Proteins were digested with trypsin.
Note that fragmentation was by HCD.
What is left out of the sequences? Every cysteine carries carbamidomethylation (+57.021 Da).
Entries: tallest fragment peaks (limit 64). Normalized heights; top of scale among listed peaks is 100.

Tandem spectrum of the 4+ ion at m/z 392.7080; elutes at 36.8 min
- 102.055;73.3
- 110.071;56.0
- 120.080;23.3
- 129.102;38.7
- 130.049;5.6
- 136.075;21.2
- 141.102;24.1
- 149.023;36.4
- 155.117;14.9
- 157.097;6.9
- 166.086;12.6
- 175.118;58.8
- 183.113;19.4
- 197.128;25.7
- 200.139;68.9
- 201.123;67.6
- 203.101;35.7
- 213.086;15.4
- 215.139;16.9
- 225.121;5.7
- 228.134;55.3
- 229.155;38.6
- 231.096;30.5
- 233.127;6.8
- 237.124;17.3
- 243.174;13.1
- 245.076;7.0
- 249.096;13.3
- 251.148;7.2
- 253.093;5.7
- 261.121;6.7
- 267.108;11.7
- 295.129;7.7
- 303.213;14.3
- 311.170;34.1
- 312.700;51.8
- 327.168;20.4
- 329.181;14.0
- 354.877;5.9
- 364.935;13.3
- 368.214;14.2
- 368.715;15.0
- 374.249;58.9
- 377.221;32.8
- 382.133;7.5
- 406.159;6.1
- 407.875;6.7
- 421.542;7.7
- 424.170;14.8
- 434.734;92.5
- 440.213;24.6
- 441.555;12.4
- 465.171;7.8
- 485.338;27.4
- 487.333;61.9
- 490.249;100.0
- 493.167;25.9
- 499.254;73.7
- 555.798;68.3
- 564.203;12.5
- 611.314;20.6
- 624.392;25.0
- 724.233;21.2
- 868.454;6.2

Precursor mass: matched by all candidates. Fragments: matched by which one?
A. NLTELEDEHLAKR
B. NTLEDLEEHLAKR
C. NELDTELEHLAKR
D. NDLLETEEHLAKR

Choose A, NLTELEDEHLAKR. Matches (b and y ions) = 13 for A, 9 for B, 7 for C and 7 for D.

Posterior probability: 99%
Assigned peaks: y1 = 175.118, y2 = 303.213, y3 = 374.249, y4 = 487.333, y5 = 624.392, y5^2+ = 312.700, y6^2+ = 377.221, y7 = 868.454, y7^2+ = 434.734, y8^2+ = 499.254, y9^2+ = 555.798, b2 = 228.134, b3 = 329.181, y6-18^2+ = 368.214, y8-18^2+ = 490.249, y10-18^2+ = 611.314, b3-18 = 311.170, b4-18 = 440.213, a2 = 200.139, int(LT-18) = 197.128, int(TE-28) = 203.101, int(TE-18) = 213.086, int(LT) = 215.139, int(TE) = 231.096, int(ED) = 245.076, int(EH-18) = 249.096, int(HL) = 251.148, int(EH) = 267.108, int(DEH) = 382.133, imm. E = 102.055, imm. H = 110.071